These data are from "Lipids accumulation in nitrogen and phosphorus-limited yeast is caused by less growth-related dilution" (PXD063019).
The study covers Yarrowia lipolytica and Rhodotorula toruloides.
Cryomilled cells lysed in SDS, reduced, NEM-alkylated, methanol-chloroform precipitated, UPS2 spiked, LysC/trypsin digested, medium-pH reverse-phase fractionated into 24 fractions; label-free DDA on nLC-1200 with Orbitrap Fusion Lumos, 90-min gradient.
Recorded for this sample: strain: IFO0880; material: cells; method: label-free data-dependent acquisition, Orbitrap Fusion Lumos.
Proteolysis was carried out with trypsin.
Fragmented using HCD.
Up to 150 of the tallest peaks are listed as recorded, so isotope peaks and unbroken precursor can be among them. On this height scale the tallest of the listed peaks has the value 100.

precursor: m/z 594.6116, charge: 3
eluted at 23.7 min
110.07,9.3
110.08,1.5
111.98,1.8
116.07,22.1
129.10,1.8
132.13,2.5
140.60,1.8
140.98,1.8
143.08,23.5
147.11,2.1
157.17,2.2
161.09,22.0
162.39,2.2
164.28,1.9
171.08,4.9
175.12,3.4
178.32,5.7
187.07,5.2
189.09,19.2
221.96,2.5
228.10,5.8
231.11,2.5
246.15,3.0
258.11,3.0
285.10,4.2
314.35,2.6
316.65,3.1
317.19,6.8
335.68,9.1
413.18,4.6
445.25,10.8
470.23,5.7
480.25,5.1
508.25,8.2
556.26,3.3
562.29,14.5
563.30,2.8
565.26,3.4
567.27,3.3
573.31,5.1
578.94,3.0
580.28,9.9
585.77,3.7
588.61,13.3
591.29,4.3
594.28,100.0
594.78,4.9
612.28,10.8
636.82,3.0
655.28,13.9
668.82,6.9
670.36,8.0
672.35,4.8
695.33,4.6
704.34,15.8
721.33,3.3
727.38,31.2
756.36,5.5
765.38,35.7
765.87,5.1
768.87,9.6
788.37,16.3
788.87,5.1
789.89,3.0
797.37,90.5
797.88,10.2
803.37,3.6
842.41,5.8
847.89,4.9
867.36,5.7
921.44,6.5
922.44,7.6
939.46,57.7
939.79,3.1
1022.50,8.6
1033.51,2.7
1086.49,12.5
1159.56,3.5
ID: STGEALHM(ox)PDGPQQAAR - firm
Modified residues: oxidation on M8
Elemental formula: C72H116N24O27S
Precursor mass error: -1.8 ppm
Explained intensity: 67%
Bonds covered: 16 of 16
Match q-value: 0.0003
Measured neutral mass: 1780.813 Da
Annotated peaks: 175.12 = y(1); 246.15 = y(2); 317.19 = y(3); 445.25 = y(4); 573.31 = y(5); 670.36 = y(6); 335.68 = y(6)^2; 727.38 = y(7); 842.41 = y(8); 939.46 = y(9); 470.23 = y(9)^2; 1086.49 = y(10); 612.28 = y(11)^2; 668.82 = y(12)^2; 704.34 = y(13)^2; 768.87 = y(14)^2; 797.37 = y(15)^2; 847.89 = y(16)^2; 189.09 = b(2); 921.44 = y(9)-H2O; 922.44 = y(9)-NH3; 1022.50 = y(10)-CH4SO; 1159.56 = y(11)-CH4SO; 580.28 = y(11)-CH4SO^2; 636.82 = y(12)-CH4SO^2; 672.35 = y(13)-CH4SO^2; 695.33 = y(13)-H2O^2; 765.38 = y(15)-CH4SO^2; 788.37 = y(15)-H2O^2; 171.08 = b(2)-H2O; 228.10 = b(3)-H2O; 413.18 = b(8)-H2O^2; 161.09 = a(2); 588.61 = parent-H2O^3; 143.08 = int(AA); 187.07 = int(GE); 258.11 = int(GEA); 285.10 = int(HM(ox)); 110.07 = Imm-H; 788.87 = y(15)-H2O^2 isotope; 797.88 = y(15)^2 isotope